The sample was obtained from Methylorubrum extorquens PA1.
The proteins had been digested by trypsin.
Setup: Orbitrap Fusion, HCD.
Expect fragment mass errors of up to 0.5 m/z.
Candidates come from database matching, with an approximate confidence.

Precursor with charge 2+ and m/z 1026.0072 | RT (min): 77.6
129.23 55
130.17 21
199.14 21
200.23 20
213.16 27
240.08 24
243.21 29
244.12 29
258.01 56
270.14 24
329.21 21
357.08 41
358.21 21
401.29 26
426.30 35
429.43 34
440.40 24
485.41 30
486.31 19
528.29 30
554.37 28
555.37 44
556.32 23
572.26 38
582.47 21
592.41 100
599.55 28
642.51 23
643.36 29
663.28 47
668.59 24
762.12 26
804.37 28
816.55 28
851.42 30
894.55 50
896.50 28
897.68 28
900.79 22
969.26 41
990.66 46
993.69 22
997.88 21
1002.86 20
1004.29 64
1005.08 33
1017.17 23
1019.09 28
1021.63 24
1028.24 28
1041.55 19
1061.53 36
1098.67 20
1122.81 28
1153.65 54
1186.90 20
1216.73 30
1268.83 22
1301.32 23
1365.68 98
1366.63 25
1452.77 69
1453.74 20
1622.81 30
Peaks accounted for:
ion	m/z
y1-H2O	129.23
b2	243.21
a3	401.29
b3	429.43
b4	486.31
b5-NH3	582.47
y5	592.41
b5	599.55
y6	663.28
y17^2+	969.26
y9	990.66
parent-H2O^2+	1017.17
b9	1061.53
y10	1153.65
y12	1365.68
y12 iso1	1366.63
y13	1452.77
y13 iso1	1453.74
y15	1622.81
Proposed peptides: {"[Carbamyl]-AKWGLSPDYPMVAPNYAK": "65%", "AK[Carbamyl]WGLSPDYPMVAPNYAK": "20%"}
The doubt is over which residue is modified.